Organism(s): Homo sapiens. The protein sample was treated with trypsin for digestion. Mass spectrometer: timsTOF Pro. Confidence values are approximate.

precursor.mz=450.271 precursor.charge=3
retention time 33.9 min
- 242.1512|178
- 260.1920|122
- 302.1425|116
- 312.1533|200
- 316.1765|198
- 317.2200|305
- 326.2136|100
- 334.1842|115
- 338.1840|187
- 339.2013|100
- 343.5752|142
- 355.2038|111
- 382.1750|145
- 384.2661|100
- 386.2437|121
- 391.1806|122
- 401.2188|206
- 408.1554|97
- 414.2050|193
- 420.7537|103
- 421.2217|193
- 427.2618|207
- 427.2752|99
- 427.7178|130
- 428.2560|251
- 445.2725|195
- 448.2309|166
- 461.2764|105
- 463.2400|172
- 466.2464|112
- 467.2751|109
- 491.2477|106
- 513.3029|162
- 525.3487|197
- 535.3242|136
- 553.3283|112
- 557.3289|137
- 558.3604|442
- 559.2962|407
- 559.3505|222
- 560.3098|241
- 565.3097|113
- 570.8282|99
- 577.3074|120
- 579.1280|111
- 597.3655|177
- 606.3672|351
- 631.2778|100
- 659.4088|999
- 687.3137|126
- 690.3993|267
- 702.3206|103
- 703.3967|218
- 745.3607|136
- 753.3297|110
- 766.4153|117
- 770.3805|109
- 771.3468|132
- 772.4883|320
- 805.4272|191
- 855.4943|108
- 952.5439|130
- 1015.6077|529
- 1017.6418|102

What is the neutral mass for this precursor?
1347.791 Da, which is the difference m/z − 1.00728 multiplied by 3.

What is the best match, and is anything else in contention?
{"HPVDKLTIQGLK": "99%"}

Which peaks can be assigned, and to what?
260.1920 y2, 317.2200 y3, 445.2725 y4, 558.3604 y5, 659.4088 y6, 772.4883 y7, 1015.6077 y9, 606.3672 y11²⁺, 334.1842 b3, 577.3074 b5, 690.3993 b6, 427.2618 y4-H2O, 428.2560 y4-NH3, 597.3655 y11-H2O²⁺, 316.1765 b3-H2O, 559.2962 b5-H2O, 312.1533 internal-PVD, 553.3283 internal-PVDKL

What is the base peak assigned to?
At m/z 659.4088: y6, corresponding to the last 6 residues (TIQGLK), charge 1+.

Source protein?
Aconitate hydratase, mitochondrial (ACO2, Q99798), residues 719 to 730.

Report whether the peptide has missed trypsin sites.
Uncut after K5; total 1.

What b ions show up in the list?
b3, b5 and b6.